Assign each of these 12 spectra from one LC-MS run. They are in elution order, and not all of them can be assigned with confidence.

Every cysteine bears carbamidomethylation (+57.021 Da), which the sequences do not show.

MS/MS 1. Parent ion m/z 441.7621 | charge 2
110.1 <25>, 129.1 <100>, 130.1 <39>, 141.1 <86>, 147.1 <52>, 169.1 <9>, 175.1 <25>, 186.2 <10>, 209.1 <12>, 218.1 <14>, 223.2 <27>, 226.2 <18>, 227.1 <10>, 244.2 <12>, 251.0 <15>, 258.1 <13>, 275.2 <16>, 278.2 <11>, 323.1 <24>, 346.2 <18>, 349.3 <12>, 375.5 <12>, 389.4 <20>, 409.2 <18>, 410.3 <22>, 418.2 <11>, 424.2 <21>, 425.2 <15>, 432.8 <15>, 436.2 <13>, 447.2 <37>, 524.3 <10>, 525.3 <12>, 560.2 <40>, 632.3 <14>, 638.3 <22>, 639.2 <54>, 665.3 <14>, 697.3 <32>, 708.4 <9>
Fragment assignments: none
Assignment: unassigned

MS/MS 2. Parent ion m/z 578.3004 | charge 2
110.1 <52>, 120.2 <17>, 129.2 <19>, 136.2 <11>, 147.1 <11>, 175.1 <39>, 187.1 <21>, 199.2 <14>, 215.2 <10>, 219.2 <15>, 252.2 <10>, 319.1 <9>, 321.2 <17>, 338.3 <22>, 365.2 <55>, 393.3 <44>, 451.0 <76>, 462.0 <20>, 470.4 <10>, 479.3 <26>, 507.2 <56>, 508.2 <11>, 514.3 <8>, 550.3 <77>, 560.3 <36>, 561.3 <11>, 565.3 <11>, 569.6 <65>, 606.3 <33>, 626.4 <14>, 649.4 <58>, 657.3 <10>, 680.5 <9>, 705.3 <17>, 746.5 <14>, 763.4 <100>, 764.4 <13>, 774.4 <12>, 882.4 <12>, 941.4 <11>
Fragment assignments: y1 +R 175.1; y2 +Y 338.3; y4 +VI 550.3; y5 +V 649.4; y6 +N 763.4; y7²⁺ +H 451.0; b2 +TN[-17.0265] 199.2; b4 +GH 393.3; b5 +N 507.2; b6 +V 606.3; b7 +V 705.3; y2-NH3 321.2; y6-NH3 746.5; a4 365.2; y8²⁺ or a5 479.3; parent-H2O²⁺ 569.6; imm(H) 110.1; imm(Y) 136.2; b5 13C 508.2; y6 13C 764.4
Assignment: TN[-17.0265]GHNVVIYR - 75%

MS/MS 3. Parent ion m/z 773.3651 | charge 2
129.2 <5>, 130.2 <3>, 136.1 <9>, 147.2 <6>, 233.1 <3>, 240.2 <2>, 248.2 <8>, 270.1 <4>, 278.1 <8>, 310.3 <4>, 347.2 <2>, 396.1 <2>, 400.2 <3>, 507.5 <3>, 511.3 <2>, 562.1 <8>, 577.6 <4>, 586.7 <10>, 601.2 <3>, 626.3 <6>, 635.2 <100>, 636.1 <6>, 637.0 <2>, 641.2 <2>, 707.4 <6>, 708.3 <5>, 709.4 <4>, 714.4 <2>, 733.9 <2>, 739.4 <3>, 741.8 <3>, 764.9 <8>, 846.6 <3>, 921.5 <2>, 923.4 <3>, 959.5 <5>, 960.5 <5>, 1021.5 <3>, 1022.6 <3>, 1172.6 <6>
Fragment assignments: y1 +K 147.2; y2 +T 248.2; y10 959.5; y12²⁺ +PN[+0.9840] 586.7; y13²⁺ +P 635.2; b2 +YN 278.1; y1-H2O 129.2; b6-H2O 626.3
Assignment: YNPPN[+0.9840]GGPADTNVTK - 70%; YNPPNGGPADTN[+0.9840]VTK - 10%

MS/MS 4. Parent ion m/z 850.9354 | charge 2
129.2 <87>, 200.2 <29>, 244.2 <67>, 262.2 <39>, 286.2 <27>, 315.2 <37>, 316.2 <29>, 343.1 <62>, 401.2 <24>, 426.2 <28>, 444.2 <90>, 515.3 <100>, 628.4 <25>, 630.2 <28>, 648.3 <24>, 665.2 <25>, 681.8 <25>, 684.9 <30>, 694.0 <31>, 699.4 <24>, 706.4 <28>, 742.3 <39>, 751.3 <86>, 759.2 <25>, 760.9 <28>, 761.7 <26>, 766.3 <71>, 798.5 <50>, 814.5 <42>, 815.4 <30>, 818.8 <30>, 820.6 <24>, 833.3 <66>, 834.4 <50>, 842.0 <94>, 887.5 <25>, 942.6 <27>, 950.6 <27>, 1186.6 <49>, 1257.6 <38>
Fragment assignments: none
Assignment: no reliable match

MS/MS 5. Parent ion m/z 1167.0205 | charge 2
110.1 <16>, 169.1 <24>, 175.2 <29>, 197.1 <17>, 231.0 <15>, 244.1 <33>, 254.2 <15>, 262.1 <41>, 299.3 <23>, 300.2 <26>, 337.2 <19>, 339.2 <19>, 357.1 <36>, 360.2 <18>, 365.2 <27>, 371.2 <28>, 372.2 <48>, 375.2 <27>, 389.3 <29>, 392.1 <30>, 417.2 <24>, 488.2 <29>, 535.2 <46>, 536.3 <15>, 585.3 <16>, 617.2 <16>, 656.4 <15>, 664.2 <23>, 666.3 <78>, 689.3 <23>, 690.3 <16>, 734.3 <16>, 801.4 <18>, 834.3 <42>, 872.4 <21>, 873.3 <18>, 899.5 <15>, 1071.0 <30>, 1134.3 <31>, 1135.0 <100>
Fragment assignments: y1 +R 175.2; y5 664.2; y6 +H 801.4; y7 +A 872.4; b3 +CTL 375.2; b2-H2O 244.1; b3-H2O 357.1; y2 or b2 262.1; y4 or b4 535.2; y16²⁺ or b16²⁺ 899.5; imm(H) 110.1
Assignment: CTLCPLQN[+0.9840]GCIAAAHESWSR with an M+1 precursor - 75%

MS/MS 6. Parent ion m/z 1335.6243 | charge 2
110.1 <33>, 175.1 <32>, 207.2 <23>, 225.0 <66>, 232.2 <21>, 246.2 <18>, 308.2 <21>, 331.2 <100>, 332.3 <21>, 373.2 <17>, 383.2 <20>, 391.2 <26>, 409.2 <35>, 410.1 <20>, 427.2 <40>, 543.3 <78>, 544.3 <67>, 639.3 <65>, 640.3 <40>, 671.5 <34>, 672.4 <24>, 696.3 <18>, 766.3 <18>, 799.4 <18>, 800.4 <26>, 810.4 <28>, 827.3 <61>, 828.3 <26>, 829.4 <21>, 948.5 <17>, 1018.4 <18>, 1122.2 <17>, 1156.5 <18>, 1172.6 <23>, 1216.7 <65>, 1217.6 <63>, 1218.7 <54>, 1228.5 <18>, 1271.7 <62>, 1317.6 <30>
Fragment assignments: y1 +R 175.1; y2 +G 232.2; y3 +V 331.2; y5 +PD 543.3; y6 +K 671.5; y7 +E 800.4; y9 +AF 1018.4; y11 +PT 1216.7; b2 +HS 225.0; b4 +TT 427.2; b6 +PD 639.3; b7 +G 696.3; b8 +M 827.3; b2-H2O 207.2; b3-H2O 308.2; b4-H2O 409.2; a8 799.4; b8 13C 828.3
Assignment: HSTTPDGMPDDQAVPTAFEKPDVGR with an M+2 precursor - 98%
Theoretical neutral mass: 2667.2235 Da
Stretches of unproven order: H1-S2, P5-D6, P9-V14, P15-T16, A17-F18, P21-D22

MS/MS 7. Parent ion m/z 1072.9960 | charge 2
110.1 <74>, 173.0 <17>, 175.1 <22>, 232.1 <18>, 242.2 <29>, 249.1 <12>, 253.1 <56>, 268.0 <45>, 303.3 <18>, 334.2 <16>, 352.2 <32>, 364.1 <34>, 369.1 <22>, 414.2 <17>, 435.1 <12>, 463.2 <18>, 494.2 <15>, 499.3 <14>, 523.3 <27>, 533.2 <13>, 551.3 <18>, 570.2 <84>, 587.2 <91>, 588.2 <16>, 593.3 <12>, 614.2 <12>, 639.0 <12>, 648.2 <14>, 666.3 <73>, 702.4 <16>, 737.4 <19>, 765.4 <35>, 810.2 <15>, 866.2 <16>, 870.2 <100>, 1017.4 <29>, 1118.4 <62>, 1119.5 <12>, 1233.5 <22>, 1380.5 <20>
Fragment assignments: y1 +R 175.1; y2 +G 232.1; y3 +H 369.1; y4 +W[+31.9898] 587.2; y5 +D 702.4; y7 +PA 870.2; y8 +F 1017.4; y9 +T 1118.4; y10 +D 1233.5; y11 +F 1380.5; y14²⁺ +HDV 866.2; b2 +AT 173.0; b4 +LQ 414.2; b5 +H 551.3; b6 +D 666.3; b7 +V 765.4; y4-NH3 570.2; b3-H2O 268.0; b5-H2O 533.2; b6-H2O 648.2; a5 523.3; a7 737.4; imm(H) 110.1; y4 13C 588.2; y9 13C 1119.5
Assignment: ATLQHDVFDTFPADW[+31.9898]HGR - 90%
Theoretical neutral mass: 2143.9712 Da
Stretches of unproven order: A1-T2, L3-Q4, P12-A13

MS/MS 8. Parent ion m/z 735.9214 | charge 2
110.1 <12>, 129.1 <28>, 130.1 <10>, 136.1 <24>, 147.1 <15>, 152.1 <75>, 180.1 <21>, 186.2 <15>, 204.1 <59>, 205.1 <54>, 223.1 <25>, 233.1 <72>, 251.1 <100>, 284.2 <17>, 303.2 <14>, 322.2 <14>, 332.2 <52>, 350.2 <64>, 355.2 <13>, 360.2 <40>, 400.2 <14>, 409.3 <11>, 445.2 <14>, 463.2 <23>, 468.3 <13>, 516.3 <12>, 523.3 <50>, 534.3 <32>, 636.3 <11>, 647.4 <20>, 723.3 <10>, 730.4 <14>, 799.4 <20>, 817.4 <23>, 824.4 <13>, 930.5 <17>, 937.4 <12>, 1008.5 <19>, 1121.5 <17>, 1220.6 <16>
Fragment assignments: y1 +K 147.1; y2 +G 204.1; y3 +V 303.2; y4 +G 360.2; y5 +Y 523.3; y6 +I 636.3; y7 +S 723.3; y8 +T 824.4; y9 +L 937.4; y10 +A 1008.5; y11 +I 1121.5; y12 +V 1220.6; b1 +[+42.0106]-H 180.1; b2 +A 251.1; b3 +V 350.2; b4 +I 463.2; b5 +A 534.3; b6 +L 647.4; y1-H2O 129.1; y2-H2O 186.2; b2-H2O 233.1; b3-H2O 332.2; b4-H2O 445.2; b5-H2O 516.3; b7-H2O 730.4; b8-H2O 817.4; b9-H2O 930.5; a1 152.1; a2 223.1; a3 322.2; imm(H) 110.1; imm(Y) 136.1
Assignment: [+42.0106]-HAVIALTSIYGVGK - 80%

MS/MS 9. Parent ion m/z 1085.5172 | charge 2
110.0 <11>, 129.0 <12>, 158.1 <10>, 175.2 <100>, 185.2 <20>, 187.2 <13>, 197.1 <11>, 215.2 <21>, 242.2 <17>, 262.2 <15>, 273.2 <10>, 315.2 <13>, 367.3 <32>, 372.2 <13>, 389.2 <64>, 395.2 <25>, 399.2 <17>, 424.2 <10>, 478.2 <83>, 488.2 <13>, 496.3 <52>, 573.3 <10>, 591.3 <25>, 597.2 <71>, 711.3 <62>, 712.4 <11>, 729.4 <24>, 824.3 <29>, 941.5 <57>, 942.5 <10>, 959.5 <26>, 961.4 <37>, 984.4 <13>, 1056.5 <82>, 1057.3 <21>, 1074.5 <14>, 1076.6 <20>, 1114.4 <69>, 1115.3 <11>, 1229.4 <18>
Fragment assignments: y1 +R 175.2; y3 +VD 389.2; y10 1114.4; y11 +N[+0.9840] 1229.4; b2 +LA 185.2; b5 +LQF 573.3; b6 +R 729.4; b8 +PD 941.5; b9 +N[+0.9840] 1056.5; y1-NH3 158.1; y2-NH3 273.2; y3-NH3 372.2; y17-H2O²⁺ 984.4; parent-H2O²⁺ 1076.6; b8 13C 942.5; y10 13C 1115.3
Assignment: LALQFRPDN[+0.9840]GFMSSTDVDR - 90%
Theoretical neutral mass: 2169.0161 Da
Organism: Salmonella phage
Stretches of unproven order: L1-A2, L3-F5, P7-D8, G10-D16, V17-D18

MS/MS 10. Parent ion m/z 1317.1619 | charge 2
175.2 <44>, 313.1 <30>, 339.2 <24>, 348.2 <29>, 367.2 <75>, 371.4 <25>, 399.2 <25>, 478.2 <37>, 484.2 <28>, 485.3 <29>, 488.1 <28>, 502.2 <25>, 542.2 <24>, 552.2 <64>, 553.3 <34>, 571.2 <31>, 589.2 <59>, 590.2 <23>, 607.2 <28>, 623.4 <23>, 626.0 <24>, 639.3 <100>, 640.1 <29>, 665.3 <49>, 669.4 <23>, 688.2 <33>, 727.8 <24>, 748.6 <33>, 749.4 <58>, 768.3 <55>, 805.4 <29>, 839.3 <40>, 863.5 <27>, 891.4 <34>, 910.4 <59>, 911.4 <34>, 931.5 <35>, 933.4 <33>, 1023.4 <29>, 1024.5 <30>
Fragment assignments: y3 +GYK 367.2; y5 +GQ 552.2; y6 +S 639.3; y7 +E 768.3; y8 +A 839.3; y9 +A 910.4; y10 +L 1023.4; b3 +RLE 399.2; b5 +HE 665.3; b7 +LI 891.4; b14²⁺ 805.4; a7 863.5; y6 13C 640.1; y9 13C 911.4
Assignment: RLEHELISMSANDILAAESGQGYK with an M+1 precursor - 98%
Theoretical neutral mass: 2631.2963 Da
Organism: Salmonella phage
Stretches of unproven order: R1-E3, H4-E5, S8-I14, G20-Q21, G22-K24

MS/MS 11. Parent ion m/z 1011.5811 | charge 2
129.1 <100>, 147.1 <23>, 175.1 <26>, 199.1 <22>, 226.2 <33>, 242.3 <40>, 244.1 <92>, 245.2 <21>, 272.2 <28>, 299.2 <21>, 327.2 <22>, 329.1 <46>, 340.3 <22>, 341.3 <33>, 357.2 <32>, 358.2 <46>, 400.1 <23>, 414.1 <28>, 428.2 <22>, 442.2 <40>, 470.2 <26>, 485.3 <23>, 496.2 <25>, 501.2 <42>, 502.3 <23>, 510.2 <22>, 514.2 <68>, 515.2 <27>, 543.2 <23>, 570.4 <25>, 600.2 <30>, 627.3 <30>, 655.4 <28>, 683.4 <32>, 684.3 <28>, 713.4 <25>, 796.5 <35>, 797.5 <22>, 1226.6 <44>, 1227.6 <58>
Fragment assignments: y1 +K 147.1; y2 +P 244.1; y3 +N 358.2; y4 +E[+14.0157] 501.2; y5 +V 600.2; y6 +I 713.4; y11 1226.6; b2 +LK 242.3; b3 +D 357.2; b4 +G 414.1; b6 +VG 570.4; b7 +L 683.4; b8 +L 796.5; y1-H2O 129.1; y2-H2O 226.2; b5-NH3 496.2; a3 329.1; a5 485.3; a7 655.4; b3-NH3 or y3-H2O 340.3; b8 13C 797.5
Assignment: LKDGVGLLPTSLDIVE[+14.0157]NPK - 90%
Theoretical neutral mass: 2021.1409 Da
Stretches of unproven order: L1-K2, V5-G6, P9-D13

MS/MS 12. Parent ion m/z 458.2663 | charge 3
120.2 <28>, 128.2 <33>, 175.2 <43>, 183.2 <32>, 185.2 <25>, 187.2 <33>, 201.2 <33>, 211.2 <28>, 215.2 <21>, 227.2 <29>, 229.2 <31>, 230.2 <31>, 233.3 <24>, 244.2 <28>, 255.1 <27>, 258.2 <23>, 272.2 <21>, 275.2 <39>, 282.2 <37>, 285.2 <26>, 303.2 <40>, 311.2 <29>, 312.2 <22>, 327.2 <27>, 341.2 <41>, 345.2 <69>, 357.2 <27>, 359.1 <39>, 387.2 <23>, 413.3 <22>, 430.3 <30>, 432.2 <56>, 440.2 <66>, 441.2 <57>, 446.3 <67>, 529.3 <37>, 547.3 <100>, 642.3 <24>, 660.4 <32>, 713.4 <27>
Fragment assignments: y1 +R 175.2; y3 +GI 345.2; y4 +T 446.3; y5 +T 547.3; y6 +L 660.4; b2 +[+42.0106]-IF 303.2; b3 +E 432.2; b4 +P 529.3; b5 +L 642.3; b6 +A 713.4; y3-H2O 327.2; b2-H2O 285.2; a2 275.2; b6²⁺ or y7-H2O²⁺ 357.2; imm(F) 120.2
Assignment: [+42.0106]-IFEPLALTTGIR - 85%
Theoretical neutral mass: 1371.7762 Da
Stretches of unproven order: I1-F2, G10-I11

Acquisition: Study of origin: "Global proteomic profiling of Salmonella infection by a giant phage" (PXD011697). Source species: Salmonella phage SPN3US. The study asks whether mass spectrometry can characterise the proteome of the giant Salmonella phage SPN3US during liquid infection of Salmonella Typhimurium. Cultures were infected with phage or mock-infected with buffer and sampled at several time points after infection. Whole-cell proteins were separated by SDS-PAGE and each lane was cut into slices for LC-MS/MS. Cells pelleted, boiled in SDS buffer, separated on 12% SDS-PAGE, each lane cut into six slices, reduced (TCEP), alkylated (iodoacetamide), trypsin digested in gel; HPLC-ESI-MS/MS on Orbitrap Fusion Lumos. Recorded for this sample: material: cells; medium: M9CA medium with glucose. The protein sample was treated with trypsin for digestion. The experiment used Orbitrap Fusion Lumos as its mass spectrometer. Expect fragment mass errors of up to 0.5 m/z.